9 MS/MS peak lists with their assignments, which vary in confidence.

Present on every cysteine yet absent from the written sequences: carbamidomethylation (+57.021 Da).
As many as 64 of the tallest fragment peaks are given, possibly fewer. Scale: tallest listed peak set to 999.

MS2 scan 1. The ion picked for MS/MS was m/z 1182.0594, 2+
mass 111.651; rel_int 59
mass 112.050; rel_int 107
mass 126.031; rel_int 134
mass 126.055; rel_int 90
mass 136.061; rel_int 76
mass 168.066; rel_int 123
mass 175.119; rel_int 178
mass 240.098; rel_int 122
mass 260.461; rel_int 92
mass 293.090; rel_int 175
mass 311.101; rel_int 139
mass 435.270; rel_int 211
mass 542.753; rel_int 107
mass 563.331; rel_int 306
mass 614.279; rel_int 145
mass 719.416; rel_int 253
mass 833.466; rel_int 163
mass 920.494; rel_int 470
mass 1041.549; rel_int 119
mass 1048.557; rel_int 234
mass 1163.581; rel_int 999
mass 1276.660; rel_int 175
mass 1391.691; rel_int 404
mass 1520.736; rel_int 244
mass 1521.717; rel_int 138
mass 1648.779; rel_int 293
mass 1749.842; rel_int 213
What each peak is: 175.119 is y1; 435.270 is y3; 563.331 is y4; 719.416 is y6; 833.466 is y7; 920.494 is y8; 1048.557 is y9; 1163.581 is y10; 1276.660 is y11; 1391.691 is y12; 1520.736 is y13; 1648.779 is y14; 1749.842 is y15; 614.279 is b5
Best hit: DLEQQTQEDIDQSNGVQFIR (prob. 0.99)
Precursor error: +0.2 ppm
Bonds covered: 13 of 19
Protein's organism: Exaiptasia diaphana
Observed mass: 2362.104 Da
Order not shown by the fragments: D1-Q5, G15-V16, F18-I19

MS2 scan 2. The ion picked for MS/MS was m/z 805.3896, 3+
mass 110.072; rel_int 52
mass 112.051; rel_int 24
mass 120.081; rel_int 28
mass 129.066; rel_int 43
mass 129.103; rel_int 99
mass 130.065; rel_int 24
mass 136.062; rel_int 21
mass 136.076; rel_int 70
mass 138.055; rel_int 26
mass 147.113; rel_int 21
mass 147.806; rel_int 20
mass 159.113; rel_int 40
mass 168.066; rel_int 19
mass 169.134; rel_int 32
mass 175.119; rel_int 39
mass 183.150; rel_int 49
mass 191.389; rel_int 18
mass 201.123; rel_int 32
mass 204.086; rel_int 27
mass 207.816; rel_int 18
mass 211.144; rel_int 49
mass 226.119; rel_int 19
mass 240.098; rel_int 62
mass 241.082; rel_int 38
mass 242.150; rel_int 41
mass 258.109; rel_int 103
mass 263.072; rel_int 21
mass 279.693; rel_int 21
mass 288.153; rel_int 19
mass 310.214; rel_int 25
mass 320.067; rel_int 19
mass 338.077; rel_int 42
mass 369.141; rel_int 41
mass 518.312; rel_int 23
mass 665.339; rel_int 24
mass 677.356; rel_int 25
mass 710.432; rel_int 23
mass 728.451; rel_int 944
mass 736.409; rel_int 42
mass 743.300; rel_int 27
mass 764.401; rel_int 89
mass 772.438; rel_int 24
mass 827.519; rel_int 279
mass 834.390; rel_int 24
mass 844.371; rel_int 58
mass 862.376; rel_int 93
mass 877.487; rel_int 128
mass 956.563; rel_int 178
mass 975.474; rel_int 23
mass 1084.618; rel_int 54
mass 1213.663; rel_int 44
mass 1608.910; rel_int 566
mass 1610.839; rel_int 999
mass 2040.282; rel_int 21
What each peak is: 175.119 is y1; 518.312 is y4; 728.451 is y6; 827.519 is y7; 956.563 is y8; 1084.618 is y9; 1213.663 is y10; 862.376 is b8-98; 975.474 is b9-98; 310.214 is internal VPL
Best hit: S[+79.9663]SRPSS[+79.9663]VVIQEQEVPLVIMR (prob. 0.25); else S[+79.9663]SRPS[+79.9663]SVVIQEQEVPLVIMR (prob. 0.15); else SS[+79.9663]RPSS[+79.9663]VVIQEQEVPLVIMR (prob. 0.15); else SSRPS[+79.9663]S[+79.9663]VVIQEQEVPLVIMR (prob. 0.15)
Observed mass: 2413.147 Da

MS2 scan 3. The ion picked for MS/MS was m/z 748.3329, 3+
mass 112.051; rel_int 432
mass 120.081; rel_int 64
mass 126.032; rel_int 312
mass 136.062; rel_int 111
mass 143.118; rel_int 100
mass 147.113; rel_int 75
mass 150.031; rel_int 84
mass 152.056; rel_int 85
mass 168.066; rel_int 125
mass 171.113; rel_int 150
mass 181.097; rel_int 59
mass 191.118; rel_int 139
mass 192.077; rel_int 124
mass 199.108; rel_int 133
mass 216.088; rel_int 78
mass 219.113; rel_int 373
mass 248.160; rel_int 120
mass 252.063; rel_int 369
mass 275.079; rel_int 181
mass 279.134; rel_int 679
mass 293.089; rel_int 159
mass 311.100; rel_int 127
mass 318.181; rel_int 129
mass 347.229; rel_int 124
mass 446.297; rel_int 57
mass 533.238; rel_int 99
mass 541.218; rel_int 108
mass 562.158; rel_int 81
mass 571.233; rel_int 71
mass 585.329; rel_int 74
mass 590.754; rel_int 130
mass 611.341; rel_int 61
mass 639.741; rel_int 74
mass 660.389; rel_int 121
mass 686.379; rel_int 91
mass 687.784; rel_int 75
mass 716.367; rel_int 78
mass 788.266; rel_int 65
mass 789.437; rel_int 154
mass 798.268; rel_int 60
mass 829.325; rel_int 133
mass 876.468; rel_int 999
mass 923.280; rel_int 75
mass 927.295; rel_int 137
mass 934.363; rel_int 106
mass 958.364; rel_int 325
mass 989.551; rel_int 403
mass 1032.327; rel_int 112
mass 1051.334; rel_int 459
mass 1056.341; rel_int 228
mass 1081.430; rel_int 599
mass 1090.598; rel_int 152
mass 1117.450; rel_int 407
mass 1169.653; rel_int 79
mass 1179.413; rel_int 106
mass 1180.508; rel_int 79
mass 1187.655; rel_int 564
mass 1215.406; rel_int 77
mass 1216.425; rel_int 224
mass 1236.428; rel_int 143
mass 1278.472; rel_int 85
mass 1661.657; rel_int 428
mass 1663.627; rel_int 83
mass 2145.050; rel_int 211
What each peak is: 147.113 is y1; 248.160 is y2; 347.229 is y3; 446.297 is y4; 660.389 is y6; 789.437 is y7; 876.468 is y8; 989.551 is y9; 1090.598 is y10; 1187.655 is y11; 171.113 is b2; 927.295 is b8; 1056.341 is b9; 585.329 is y11-18(2+); 571.233 is b6-98; 829.325 is b8-98; 958.364 is b9-98; 1236.428 is b11-18; 143.118 is a2
Best hit: AVDS[+79.9663]SEEEEPTISEDVVVTK (prob. 0.50); else AVDSS[+79.9663]EEEEPTISEDVVVTK (prob. 0.50)
Protein's organism: Exaiptasia diaphana
Observed mass: 2241.977 Da

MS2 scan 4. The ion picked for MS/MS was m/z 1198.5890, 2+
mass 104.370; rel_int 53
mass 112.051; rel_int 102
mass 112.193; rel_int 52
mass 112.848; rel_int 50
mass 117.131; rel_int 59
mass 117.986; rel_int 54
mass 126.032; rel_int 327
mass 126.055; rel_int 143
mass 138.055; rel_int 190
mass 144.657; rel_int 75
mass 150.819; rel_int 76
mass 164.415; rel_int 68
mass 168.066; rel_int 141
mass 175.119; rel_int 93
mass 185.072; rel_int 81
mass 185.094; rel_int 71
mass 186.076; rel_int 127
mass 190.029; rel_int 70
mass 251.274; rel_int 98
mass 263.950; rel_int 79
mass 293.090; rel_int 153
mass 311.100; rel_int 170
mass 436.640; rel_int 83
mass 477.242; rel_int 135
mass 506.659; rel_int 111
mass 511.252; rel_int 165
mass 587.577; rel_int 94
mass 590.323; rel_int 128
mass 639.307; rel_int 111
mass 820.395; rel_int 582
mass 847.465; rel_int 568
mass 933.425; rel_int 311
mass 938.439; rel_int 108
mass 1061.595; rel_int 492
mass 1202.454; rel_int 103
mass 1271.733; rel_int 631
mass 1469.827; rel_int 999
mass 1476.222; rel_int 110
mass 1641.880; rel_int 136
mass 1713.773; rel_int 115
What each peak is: 175.119 is y1; 477.242 is y4; 590.323 is y5; 847.465 is y8; 1061.595 is y10; 1271.733 is y12; 1469.827 is y14; 1641.880 is y16
Best hit: S[+79.9663]TSASIQGDPTPITLGSIITSNR (prob. 0.55); else STSAS[+79.9663]IQGDPTPITLGSIITSNR (prob. 0.20); else STS[+79.9663]ASIQGDPTPITLGSIITSNR (prob. 0.10)
Observed mass: 2395.163 Da

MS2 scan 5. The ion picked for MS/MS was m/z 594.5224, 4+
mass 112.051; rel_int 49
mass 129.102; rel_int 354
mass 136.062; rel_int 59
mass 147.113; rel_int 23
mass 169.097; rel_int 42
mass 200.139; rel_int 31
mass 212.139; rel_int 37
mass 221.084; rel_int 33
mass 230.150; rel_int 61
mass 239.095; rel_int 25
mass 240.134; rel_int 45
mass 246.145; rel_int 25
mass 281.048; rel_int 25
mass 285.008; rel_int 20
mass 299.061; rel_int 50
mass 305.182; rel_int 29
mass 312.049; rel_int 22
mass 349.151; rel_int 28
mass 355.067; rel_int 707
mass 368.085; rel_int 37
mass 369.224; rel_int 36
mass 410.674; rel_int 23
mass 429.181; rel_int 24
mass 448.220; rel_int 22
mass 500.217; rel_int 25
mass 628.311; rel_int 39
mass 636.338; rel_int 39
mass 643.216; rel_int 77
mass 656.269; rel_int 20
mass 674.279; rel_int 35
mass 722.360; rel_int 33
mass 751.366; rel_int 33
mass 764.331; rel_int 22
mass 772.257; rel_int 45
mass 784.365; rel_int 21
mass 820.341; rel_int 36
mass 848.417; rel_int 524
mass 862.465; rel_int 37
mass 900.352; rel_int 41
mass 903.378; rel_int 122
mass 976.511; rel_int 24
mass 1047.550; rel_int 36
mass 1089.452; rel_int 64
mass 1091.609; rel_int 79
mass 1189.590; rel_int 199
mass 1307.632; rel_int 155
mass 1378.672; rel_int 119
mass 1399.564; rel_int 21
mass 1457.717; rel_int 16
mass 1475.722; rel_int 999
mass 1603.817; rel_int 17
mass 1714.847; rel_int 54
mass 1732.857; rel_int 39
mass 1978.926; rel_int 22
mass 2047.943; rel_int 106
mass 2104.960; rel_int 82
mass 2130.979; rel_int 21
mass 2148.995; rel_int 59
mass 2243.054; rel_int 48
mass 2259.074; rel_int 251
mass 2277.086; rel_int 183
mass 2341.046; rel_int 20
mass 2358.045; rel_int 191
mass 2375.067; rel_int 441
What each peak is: 147.113 is y1; 305.182 is y3; 636.338 is y6; 751.366 is y7; 848.417 is y8; 976.511 is y9; 1047.550 is y10; 1307.632 is y12; 1378.672 is y13; 1475.722 is y14; 1603.817 is y15; 1732.857 is y16; 1978.926 is y18; 230.150 is b2; 643.216 is b5; 772.257 is b6; 900.352 is b7; 1399.564 is b12; 764.331 is b13(2+); 129.102 is y1-18; 1457.717 is y14-18; 1714.847 is y16-18; 2047.943 is y19-98; 2148.995 is y20-98; 212.139 is b2-18; 674.279 is b6-98; 2130.979 is b20-98; 2375.067 is precursor; 169.097 is internal PA; 200.139 is internal AK; 429.181 is internal PAME; 500.217 is internal PAMEA; 628.311 is internal PAMEAK
Best hit: KTS[+79.9663]MDEKPAMEAKPDVTMGTK (prob. 0.90); else KT[+79.9663]SMDEKPAMEAKPDVTMGTK (prob. 0.05)
Precursor error: -0.6 ppm
Bonds covered: 14 of 20
Protein's organism: Exaiptasia diaphana
Observed mass: 2374.060 Da
Order not shown by the fragments: K1-T2, M4-D5, M10-E11, V16-M18, G19-T20

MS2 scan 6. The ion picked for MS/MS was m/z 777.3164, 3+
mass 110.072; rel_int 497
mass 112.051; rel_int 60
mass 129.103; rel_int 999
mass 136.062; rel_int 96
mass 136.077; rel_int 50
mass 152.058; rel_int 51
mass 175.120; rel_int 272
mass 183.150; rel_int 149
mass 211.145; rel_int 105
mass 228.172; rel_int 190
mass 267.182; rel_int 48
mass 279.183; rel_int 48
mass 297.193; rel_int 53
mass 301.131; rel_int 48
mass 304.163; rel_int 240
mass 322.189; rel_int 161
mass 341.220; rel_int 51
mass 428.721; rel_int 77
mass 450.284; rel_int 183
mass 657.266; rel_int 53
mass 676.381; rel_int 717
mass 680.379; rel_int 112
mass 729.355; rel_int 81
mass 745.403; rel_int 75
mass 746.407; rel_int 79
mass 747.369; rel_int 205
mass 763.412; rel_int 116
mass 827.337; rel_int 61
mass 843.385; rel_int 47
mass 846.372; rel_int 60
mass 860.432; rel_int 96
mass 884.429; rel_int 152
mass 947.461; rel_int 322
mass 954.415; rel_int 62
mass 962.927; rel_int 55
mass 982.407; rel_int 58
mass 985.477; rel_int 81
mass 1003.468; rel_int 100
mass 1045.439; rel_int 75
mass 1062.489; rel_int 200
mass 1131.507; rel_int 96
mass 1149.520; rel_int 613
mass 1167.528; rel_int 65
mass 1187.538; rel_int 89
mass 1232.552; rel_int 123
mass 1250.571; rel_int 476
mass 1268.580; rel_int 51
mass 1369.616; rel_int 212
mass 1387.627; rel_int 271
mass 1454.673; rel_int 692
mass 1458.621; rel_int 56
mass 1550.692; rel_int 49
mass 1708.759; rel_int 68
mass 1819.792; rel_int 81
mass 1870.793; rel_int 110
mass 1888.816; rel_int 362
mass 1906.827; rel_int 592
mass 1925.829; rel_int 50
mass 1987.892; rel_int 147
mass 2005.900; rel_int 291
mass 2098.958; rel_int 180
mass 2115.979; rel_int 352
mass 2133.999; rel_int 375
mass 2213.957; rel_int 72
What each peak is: 175.120 is y1; 322.189 is y2; 450.284 is y3; 676.381 is y5; 843.385 is y6; 1045.439 is y8; 228.172 is b2; 982.407 is b8; 745.403 is y6-98; 860.432 is y7-98; 947.461 is y8-98; 1062.489 is y9-98; 1149.520 is y10-98; 1250.571 is y11-98; 1387.627 is y12-98; 1550.692 is y13-98; 1708.759 is y15-98; 211.145 is b2-17; 297.193 is b3-98; 747.369 is b7-98; 827.337 is b7-18; 884.429 is b8-98; 985.477 is b9-98; 1187.538 is b11-98; 954.415 is a8; 301.131 is internal YH; 110.072 is imm H; 136.077 is imm Y
Best hit: KVS[+79.9663]EASYHTSDSDS[+79.9663]PEKFR (prob. 0.70); else KVSEAS[+79.9663]YHTSDSDS[+79.9663]PEKFR (prob. 0.25)
Protein's organism: Exaiptasia diaphana
Observed mass: 2328.927 Da

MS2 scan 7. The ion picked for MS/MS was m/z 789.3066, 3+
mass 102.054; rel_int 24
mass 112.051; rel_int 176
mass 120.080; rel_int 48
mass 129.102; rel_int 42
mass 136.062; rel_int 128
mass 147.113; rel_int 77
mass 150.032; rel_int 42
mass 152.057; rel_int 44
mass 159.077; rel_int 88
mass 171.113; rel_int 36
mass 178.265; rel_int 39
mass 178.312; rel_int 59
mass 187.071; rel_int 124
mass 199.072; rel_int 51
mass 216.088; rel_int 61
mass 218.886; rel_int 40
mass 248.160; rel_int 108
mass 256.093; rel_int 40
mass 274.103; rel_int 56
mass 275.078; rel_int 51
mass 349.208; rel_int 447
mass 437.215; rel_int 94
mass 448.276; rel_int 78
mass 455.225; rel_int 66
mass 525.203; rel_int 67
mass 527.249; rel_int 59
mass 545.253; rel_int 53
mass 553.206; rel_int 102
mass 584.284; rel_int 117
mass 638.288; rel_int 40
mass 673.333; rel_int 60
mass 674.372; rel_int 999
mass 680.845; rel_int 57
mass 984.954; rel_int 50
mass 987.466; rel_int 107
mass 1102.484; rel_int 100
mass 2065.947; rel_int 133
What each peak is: 147.113 is y1; 248.160 is y2; 349.208 is y3; 448.276 is y4; 674.372 is y6; 187.071 is b2; 274.103 is b3; 545.253 is b6; 129.102 is y1-18; 987.466 is y9-98; 1102.484 is y10-98; 256.093 is b3-18; 527.249 is b6-18; 159.077 is a2; 171.113 is internal GL; 102.054 is imm E; 120.080 is imm F
Best hit: GESTGLEFDDDDDS[+79.9663]EPEVTTK (prob. 0.99)
Precursor error: -1.1 ppm
Bonds covered: 8 of 20
Protein's organism: Exaiptasia diaphana
Observed mass: 2364.898 Da
Order not shown by the fragments: G1-E2, T4-L6, E7-E15, P16-E17

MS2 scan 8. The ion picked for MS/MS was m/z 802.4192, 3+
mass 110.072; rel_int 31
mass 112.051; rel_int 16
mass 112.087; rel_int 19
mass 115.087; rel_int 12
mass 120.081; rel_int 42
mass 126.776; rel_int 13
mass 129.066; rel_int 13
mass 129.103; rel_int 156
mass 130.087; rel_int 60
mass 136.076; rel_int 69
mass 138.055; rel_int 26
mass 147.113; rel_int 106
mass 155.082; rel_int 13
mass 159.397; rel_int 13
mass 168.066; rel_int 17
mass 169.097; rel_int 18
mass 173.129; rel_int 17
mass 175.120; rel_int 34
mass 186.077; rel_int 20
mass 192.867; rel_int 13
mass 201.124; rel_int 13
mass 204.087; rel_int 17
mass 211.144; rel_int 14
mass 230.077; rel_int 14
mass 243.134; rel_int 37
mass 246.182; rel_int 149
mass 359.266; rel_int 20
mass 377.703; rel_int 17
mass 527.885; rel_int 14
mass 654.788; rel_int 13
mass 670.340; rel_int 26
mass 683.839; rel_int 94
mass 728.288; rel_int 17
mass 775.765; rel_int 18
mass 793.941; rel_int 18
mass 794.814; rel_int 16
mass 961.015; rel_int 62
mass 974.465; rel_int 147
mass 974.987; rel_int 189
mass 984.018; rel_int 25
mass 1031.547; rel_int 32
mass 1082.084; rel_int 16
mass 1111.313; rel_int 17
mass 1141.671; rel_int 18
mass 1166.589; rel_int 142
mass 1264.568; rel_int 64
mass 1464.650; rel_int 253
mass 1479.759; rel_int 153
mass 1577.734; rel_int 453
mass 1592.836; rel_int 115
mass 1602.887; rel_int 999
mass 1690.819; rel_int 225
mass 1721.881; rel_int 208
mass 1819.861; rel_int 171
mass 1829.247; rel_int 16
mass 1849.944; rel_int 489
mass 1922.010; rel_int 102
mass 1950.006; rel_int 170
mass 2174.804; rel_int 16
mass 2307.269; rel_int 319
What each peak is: 147.113 is y1; 246.182 is y2; 359.266 is y3; 1264.568 is b11; 1464.650 is b13; 1577.734 is b14; 1690.819 is b15; 1819.861 is b16; 974.465 is b17(2+); 129.103 is y1-18; 130.087 is y1-17; 120.081 is b2-17(2+); 377.703 is b7-98(2+); 1166.589 is b11-98; 683.839 is b13-98(2+); 1479.759 is b14-98; 1592.836 is b15-98; 1721.881 is b16-98; 1849.944 is b17-98; 1031.547 is b19-98(2+); 173.129 is internal LS-28; 201.124 is internal LS; 211.144 is internal PL; 243.134 is internal EI; 112.087 is imm R-17
Best hit: VRS[+79.9663]ESGRPLSDAEILEQVIVK (prob. 0.45); else VRSES[+79.9663]GRPLSDAEILEQVIVK (prob. 0.45); else VRSESGRPLS[+79.9663]DAEILEQVIVK (prob. 0.05)
Observed mass: 2404.236 Da

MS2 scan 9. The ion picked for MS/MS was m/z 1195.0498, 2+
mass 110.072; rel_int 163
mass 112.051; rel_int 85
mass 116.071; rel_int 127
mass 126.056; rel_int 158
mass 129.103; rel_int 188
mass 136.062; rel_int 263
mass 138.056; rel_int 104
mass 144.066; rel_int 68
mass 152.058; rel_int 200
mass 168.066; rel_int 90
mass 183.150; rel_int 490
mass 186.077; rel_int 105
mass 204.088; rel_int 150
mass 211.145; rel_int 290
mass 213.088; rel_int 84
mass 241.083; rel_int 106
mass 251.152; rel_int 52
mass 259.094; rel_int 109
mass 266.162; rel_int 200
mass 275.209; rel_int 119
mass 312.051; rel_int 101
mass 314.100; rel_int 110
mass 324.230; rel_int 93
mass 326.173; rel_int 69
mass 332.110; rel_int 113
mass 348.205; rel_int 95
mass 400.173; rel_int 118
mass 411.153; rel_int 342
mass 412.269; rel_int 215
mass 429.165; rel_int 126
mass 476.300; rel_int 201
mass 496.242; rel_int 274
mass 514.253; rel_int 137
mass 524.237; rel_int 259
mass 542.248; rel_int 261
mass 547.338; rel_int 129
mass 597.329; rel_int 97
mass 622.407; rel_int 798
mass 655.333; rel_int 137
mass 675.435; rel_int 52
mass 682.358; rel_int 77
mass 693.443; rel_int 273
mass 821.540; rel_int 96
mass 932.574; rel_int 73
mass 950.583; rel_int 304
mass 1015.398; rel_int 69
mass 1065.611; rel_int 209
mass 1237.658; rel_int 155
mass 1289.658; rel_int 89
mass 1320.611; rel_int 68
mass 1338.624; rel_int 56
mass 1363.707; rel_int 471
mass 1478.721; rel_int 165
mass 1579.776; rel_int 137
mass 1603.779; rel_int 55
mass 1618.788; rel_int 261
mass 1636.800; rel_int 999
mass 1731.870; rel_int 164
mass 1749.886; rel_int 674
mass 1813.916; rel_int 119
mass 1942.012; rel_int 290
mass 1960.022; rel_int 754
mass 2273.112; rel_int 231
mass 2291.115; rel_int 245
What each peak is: 275.209 is y2; 412.269 is y3; 622.407 is y5; 693.443 is y6; 821.540 is y7; 950.583 is y8; 1065.611 is y9; 1237.658 is y11; 332.110 is b3; 429.165 is b4; 542.248 is b5; 655.333 is b6; 129.103 is y1-18; 932.574 is y8-18; 1363.707 is y13-98; 682.358 is y13-98(2+); 1478.721 is y14-98; 1579.776 is y15-98; 1636.800 is y16-98; 1749.886 is y17-98; 1960.022 is y19-98; 314.100 is b3-18; 411.153 is b4-18; 524.237 is b5-18; 514.253 is a5; 183.150 is internal PI-28; 211.145 is internal PI; 213.088 is internal DP; 251.152 is internal LH; 266.162 is internal HK; 324.230 is internal PIL; 326.173 is internal DPI; 348.205 is internal PLH; 476.300 is internal PLHK; 597.329 is internal PILGTD; 110.072 is imm H
Best hit: ESDPILGTDGS[+79.9663]GDDEKAPLHKK (prob. 0.99)
Precursor error: +0.2 ppm
Bonds covered: 12 of 21
Protein's organism: Exaiptasia diaphana
Observed mass: 2388.085 Da
Order not shown by the fragments: E1-D3, G7-S11, G12-D13, P18-L19

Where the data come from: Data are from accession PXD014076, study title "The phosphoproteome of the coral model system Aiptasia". Species sampled: Exaiptasia diaphana. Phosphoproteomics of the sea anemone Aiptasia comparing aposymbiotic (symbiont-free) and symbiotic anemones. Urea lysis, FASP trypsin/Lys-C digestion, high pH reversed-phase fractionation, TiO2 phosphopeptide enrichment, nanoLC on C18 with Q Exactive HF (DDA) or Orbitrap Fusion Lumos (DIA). The peptides come from proteins digested with trypsin. These are deconvoluted peaks, so an ion of higher charge, the precursor included, can appear at its 1+ m/z.